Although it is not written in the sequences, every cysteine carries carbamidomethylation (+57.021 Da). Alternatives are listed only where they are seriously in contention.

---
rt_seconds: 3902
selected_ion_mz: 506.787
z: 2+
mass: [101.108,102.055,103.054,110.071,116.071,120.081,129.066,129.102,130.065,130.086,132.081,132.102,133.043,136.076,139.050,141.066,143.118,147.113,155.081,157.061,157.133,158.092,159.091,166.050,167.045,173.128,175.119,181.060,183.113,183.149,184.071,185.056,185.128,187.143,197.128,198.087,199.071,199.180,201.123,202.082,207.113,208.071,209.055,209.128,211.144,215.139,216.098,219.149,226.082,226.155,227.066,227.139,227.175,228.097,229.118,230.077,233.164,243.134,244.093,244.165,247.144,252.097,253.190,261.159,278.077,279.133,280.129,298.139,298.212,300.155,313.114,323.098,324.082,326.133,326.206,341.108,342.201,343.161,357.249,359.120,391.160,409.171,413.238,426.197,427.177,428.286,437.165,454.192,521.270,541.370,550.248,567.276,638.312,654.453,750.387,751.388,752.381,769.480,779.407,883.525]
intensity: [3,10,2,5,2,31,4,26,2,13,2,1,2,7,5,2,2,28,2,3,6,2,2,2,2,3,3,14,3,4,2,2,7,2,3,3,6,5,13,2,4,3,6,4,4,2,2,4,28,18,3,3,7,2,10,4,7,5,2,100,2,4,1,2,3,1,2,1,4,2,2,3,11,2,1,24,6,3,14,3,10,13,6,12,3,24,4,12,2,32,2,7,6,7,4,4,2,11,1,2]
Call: ENDLLALPK
Chance of being right: 0.99
PTMs: none | Formula: C45H77N11O15 | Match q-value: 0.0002 | Source protein: BMA-RSU-1 (Bma-rsu-1, A0A1I9G0Z3) | Protein positions: 168-176 | Organism: Brugia malayi | Measured neutral mass: 1011.559 Da
Fragment matches: y1 = 147.113; y2 = 244.165; y3 = 357.249; y4 = 428.286; y5 = 541.370; y6 = 654.453; y7 = 769.480; y8 = 883.525; b2 = 244.093; b3 = 359.120; y1-H2O = 129.102; y1-NH3 = 130.086; y2-H2O = 226.155; y2-NH3 = 227.139; b2-H2O = 226.082; b2-NH3 = 227.066; b3-H2O = 341.108; b4-H2O = 454.192; b5-H2O = 567.276; b6-H2O = 638.312; b7-NH3 = 752.381; a1 = 102.055; a2 = 216.098; internal LA-CO = 157.133; internal LP-CO = 183.149; internal LA = 185.128; internal LL-CO = 199.180; internal DL-CO = 201.123; internal ND-CO = 202.082; internal LP = 211.144; internal LL = 227.175; internal DL = 229.118; internal ND = 230.077; internal LLA = 298.212; internal DLL = 342.201; internal NDL = 343.161; internal DLLA = 413.238; Imm-K = 101.108

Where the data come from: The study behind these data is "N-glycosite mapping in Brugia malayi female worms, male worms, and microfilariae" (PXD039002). Sampled organism(s): Brugia malayi. Recorded for this sample: material: microfilariae; time: microfilariae; treatment: PNGase F deglycosylation in 18O water; extract: total tryptic peptides (no enrichment). Enzyme used for proteolysis: trypsin. Fragmentation: HCD; instrument: Q Exactive.